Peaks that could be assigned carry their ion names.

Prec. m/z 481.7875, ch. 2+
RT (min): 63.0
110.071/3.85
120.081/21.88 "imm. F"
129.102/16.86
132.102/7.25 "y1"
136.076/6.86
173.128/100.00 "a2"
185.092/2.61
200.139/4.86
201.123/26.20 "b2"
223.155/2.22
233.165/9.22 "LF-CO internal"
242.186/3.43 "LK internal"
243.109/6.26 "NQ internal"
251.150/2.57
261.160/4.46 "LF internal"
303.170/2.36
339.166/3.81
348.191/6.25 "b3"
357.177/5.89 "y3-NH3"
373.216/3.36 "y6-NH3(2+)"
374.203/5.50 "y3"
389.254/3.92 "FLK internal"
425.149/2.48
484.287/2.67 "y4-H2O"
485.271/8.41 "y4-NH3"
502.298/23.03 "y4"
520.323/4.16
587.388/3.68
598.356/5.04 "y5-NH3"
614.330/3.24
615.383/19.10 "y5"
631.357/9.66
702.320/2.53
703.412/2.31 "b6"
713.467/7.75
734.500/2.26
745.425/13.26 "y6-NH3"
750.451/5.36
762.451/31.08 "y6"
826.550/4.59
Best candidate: SLFLKNQL
Certainty: 99%
Not ruled out: -
Molecular formula: C45H75N11O12
Calculated mass: 961.5597 Da
Bond coverage: 6 of 7
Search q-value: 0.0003
Protein's organism: Homo sapiens
Precursor neutral mass: 961.560 Da

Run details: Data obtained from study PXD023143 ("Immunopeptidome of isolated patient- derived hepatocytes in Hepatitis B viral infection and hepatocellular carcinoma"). The sample originates from Homo sapiens. Experimental condition: extract: HLA-I bound peptides (immunoprecipitation). The peptides under study were measured in the absence of a protease digestion step. Which instrument and fragmentation? Orbitrap Fusion Lumos and HCD.